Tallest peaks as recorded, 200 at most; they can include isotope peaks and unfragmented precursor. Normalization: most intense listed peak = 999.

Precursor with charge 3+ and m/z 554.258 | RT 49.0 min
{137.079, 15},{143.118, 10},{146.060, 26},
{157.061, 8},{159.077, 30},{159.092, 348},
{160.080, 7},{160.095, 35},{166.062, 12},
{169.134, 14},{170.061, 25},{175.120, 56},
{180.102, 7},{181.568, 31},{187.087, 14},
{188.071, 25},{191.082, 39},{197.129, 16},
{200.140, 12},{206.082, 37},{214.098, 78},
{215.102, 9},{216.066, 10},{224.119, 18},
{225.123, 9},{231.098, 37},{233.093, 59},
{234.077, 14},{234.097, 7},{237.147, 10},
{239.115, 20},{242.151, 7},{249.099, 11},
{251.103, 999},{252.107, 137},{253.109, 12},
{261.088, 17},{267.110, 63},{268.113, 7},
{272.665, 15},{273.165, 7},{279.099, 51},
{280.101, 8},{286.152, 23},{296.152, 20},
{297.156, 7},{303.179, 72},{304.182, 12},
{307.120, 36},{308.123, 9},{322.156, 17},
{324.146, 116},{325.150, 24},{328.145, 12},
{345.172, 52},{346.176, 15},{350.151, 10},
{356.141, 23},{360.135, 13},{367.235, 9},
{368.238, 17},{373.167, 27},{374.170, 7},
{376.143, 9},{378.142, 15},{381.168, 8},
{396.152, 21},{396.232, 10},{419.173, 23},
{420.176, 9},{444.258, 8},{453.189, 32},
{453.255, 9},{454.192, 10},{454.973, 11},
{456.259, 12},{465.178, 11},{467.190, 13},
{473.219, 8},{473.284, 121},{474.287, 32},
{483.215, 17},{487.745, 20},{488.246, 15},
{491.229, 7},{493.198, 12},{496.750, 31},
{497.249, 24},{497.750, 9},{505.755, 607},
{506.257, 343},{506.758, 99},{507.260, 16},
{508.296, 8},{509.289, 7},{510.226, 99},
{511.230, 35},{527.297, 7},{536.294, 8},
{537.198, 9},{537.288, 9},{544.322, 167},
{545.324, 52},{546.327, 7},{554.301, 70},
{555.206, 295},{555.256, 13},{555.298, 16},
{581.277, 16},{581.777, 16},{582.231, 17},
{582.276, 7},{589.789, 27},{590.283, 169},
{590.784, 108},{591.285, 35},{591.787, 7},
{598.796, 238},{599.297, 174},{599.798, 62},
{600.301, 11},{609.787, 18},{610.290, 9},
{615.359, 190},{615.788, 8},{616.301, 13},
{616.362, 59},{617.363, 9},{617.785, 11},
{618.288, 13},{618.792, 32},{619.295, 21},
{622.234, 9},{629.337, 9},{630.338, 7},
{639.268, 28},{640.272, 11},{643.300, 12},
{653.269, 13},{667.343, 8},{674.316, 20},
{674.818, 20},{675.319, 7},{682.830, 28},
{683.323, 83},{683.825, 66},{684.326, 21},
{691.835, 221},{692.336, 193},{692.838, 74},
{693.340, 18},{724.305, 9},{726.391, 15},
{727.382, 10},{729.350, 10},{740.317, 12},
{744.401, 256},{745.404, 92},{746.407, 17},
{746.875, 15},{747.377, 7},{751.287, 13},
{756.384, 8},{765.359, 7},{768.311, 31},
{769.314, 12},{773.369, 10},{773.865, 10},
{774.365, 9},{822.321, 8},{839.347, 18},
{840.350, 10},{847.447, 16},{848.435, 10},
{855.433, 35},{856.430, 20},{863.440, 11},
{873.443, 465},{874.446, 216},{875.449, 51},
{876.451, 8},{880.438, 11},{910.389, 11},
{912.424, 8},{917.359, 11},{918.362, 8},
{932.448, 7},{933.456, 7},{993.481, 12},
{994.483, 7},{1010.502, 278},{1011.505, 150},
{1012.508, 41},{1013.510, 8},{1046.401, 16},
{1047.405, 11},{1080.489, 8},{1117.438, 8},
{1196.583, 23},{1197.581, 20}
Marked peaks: 143.12 -> imm. K(ac), 159.09 -> imm. W, 160.10 -> imm. W iso1, 175.12 -> y1, 237.15 -> y3 2+, 239.12 -> internal-HE-CO, 242.15 -> internal-AK[+42.0106], 249.10 -> internal-HE-H2O, 251.10 -> a2, 252.11 -> a2 iso1, 253.11 -> a2 iso2, 261.09 -> b2-H2O, 267.11 -> internal-HE, 268.11 -> internal-HE iso1, 272.67 -> y4 2+, 273.17 -> y4 2+ iso1, 279.10 -> b2, 280.10 -> b2 iso1, 286.15 -> y2-NH3, 296.15 -> internal-WH-CO, 297.16 -> internal-WH-CO iso1, 303.18 -> y2, 304.18 -> y2 iso1, 322.16 -> internal-YW-CO, 324.15 -> internal-WH, 325.15 -> internal-WH iso1, 345.17 -> internal-WW-CO, 346.18 -> internal-WW-CO iso1, 350.15 -> internal-YW, 373.17 -> internal-WW, 374.17 -> internal-WW iso1, 378.14 -> internal-HEE-H2O, 396.15 -> internal-HEE, 453.19 -> internal-WHE, 454.19 -> internal-WHE iso1, 456.26 -> y3-NH3, 465.18 -> b3, 467.19 -> internal-HEEA, 473.28 -> y3, 474.29 -> y3 iso1, 496.75 -> y8-H2O 2+, 497.25 -> y8-H2O 2+ iso1, 497.75 -> y8-H2O 2+ iso2, 505.76 -> y8 2+, 506.26 -> y8 2+ iso1, 506.76 -> y8 2+ iso2, 507.26 -> y8 2+ iso3, 510.23 -> internal-WWH, 511.23 -> internal-WWH iso1, 527.30 -> y4-NH3, 544.32 -> y4, 545.32 -> y4 iso1, 546.33 -> y4 iso2, 582.23 -> internal-WHEE, 589.79 -> y9-H2O 2+, 590.28 -> y9-NH3 2+, 590.78 -> y9-NH3 2+ iso1, 591.29 -> y9-NH3 2+ iso2, 591.79 -> y9-NH3 2+ iso3, 598.80 -> y9 2+, 599.30 -> y9 2+ iso1, 599.80 -> y9 2+ iso2, 600.30 -> y9 2+ iso3, 615.36 -> y5, 616.36 -> y5 iso1, 617.36 -> y5 iso2, 639.27 -> internal-WWHE, 640.27 -> internal-WWHE iso1, 682.83 -> y10-H2O 2+, 683.32 -> y10-NH3 2+, 683.83 -> y10-NH3 2+ iso1, 684.33 -> y10-NH3 2+ iso2, 691.84 -> y10 2+, 692.34 -> y10 2+ iso1, 692.84 -> y10 2+ iso2, 693.34 -> y10 2+ iso3, 726.39 -> y6-H2O, 727.38 -> y6-NH3, 744.40 -> y6, 745.40 -> y6 iso1, 746.41 -> y6 iso2, 773.37 -> y11 2+, 773.87 -> y11 2+ iso1, 774.37 -> y11 2+ iso2, 855.43 -> y7-H2O, 856.43 -> y7-H2O iso1, 873.44 -> y7, 874.45 -> y7 iso1, 875.45 -> y7 iso2, 876.45 -> y7 iso3, 917.36 -> b6, 918.36 -> b6 iso1, 993.48 -> y8-NH3, 994.48 -> y8-NH3 iso1, 1010.50 -> y8, 1011.51 -> y8 iso1, 1012.51 -> y8 iso2, 1013.51 -> y8 iso3, 1046.40 -> b7, 1047.41 -> b7 iso1, 1117.44 -> b8, 1196.58 -> y9, 1197.58 -> y9 iso1
Suggested sequence: DYWWHEEAAK[+42.0106]QR
Match confidence: 99%
PTMs: acetylation on K10; Matched intensity: 81%; Bonds covered: 11 of 11; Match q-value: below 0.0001; Observed mass: 1659.752 Da

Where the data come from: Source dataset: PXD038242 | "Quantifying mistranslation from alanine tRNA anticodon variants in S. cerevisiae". Organism(s): Saccharomyces cerevisiae. The proteins underwent trypsin digestion. Instrument: Orbitrap Eclipse, HCD.